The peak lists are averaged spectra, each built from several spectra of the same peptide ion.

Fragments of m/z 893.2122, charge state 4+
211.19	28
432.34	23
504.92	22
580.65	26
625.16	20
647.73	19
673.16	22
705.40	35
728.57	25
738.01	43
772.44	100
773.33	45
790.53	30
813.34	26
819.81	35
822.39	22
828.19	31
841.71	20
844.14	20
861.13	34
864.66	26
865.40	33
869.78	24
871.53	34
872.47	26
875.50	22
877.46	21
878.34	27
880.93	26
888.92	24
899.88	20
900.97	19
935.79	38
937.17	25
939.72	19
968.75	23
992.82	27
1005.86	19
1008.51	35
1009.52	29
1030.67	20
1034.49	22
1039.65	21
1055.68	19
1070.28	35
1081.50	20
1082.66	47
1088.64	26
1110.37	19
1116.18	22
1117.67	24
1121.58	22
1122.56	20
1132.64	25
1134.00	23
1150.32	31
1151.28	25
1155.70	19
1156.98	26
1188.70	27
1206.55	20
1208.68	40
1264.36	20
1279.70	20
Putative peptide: LPLGNATQVQHLSDLLNM(ox)SDVVSLHVPENPSTK
How sure: high
Share of listed intensity explained: 32%; Bond coverage: 11 of 32; Source protein: D-3-phosphoglycerate dehydrogenase (serA, P0A9T0); Protein positions: 186-218; Species: Escherichia coli
Marked peaks: b2 (211.19); y4 (432.34); y9++ (504.92); b14++ or y20+++ (738.01); y7 (772.44); y7 iso1 (773.33); y8 (871.53); y16++ (878.34); prec-H2O++++ (888.92); y17++ (935.79); y26+++ (968.75); y9 (1008.51); b20++ (1082.66); y10 (1121.58); y11 (1208.68)

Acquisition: The biological material was derived from Escherichia coli. Peptides were fragmented with HCD. Fragment m/z values are accurate only to about 0.5.